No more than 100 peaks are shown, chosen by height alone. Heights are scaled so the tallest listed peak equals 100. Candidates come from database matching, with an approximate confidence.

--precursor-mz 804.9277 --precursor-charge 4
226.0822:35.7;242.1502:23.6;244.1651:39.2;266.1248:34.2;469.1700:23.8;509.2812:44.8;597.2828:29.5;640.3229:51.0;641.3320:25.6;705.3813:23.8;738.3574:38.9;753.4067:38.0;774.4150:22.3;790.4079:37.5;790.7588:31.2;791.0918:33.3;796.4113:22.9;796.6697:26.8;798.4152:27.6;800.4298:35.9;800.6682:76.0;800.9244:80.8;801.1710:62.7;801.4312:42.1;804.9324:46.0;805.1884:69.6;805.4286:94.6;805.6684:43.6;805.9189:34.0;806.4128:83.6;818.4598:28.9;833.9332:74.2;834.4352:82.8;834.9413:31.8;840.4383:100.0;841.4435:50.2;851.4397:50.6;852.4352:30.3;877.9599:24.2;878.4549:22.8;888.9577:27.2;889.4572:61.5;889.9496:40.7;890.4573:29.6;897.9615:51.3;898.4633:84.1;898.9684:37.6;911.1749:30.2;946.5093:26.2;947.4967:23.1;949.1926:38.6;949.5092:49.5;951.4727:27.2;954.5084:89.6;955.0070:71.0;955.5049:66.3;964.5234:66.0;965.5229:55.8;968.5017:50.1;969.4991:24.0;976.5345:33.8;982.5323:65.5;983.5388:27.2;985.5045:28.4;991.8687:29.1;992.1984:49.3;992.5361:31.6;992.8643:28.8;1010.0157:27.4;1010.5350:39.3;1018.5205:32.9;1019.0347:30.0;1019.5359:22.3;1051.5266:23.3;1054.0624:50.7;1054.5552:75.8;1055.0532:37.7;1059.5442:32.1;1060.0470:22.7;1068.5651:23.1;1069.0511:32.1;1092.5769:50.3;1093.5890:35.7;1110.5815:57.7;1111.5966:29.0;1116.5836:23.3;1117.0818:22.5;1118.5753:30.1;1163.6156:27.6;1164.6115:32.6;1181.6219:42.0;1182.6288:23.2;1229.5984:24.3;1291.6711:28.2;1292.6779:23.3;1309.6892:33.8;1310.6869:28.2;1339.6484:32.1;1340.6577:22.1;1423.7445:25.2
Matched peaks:
y2: 244.1651
y4: 509.2812
y5: 640.3229
y6: 753.4067
y7: 840.4383
y8: 968.5017
y11: 1339.6484
y13²⁺: 798.4152
y14²⁺: 833.9332
y15²⁺: 897.9615
y16²⁺: 954.5084
y17²⁺: 1018.5205
y18²⁺: 1054.0624
y24³⁺: 949.1926
y25³⁺: 991.8687
b8: 982.5323
b9: 1110.5815
b10: 1181.6219
b11: 1309.6892
b18²⁺: 1068.5651
y8-NH3: 951.4727
y15-H2O²⁺: 888.9577
y15-NH3²⁺: 889.4572
y17-NH3²⁺: 1010.0157
b2-H2O: 226.0822
b4-H2O: 469.1700
b6-H2O: 738.3574
b7-H2O: 851.4397
b8-H2O: 964.5234
b9-H2O: 1092.5769
b10-H2O: 1163.6156
b10-NH3: 1164.6115
b11-H2O: 1291.6711
b18-H2O²⁺: 1059.5442
b19-NH3²⁺: 1116.5836
precursor-H2O⁴⁺: 800.4298
precursor-NH3⁴⁺: 800.6682
int. LQ: 242.1502
int. HQ: 266.1248
y5 M+1: 641.3320
precursor-NH3⁴⁺ M+1: 800.9244
precursor-NH3⁴⁺ M+2: 801.1710
y14²⁺ M+1: 834.4352
y14²⁺ M+2: 834.9413
y7 M+1: 841.4435
b7-H2O M+1: 852.4352
y15²⁺ M+1: 898.4633
y15²⁺ M+2: 898.9684
y16²⁺ M+1: 955.0070
y16²⁺ M+2: 955.5049
b8-H2O M+1: 965.5229
y8 M+1: 969.4991
b8 M+1: 983.5388
y25³⁺ M+1: 992.1984
y25³⁺ M+2: 992.5361
y25³⁺ M+3: 992.8643
y18²⁺ M+1: 1054.5552
y18²⁺ M+2: 1055.0532
b18-H2O²⁺ M+1: 1060.0470
b9-H2O M+1: 1093.5890
b19-NH3²⁺ M+1: 1117.0818
b10 M+1: 1182.6288
b11-H2O M+1: 1292.6779
b11 M+1: 1310.6869
y11 M+1: 1340.6577
Best candidate: ENQDIRLLQAQLQAQKEELQSLMHQPK - 99%
Molecular formula: C137H230N42O45S | Theoretical neutral mass: 3215.6721 Da | Precursor mass error: +3.0 ppm | Backbone bonds with an ion: 17 of 26 | Protein's organism: Homo sapiens | Observed mass: 3215.682 Da | Order not fixed by the main ion series: E1-N2, D4-L8, Q15-K16, H24-Q25, P26-K27

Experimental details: Organism(s): Homo sapiens. Experimental condition: strain: U2OS; treatment: untreated; time: 0 h; extract: His10-SUMO-2 conjugate purification (denaturing). The enzyme used for digestion was trypsin. The peptide ions were fragmented by HCD.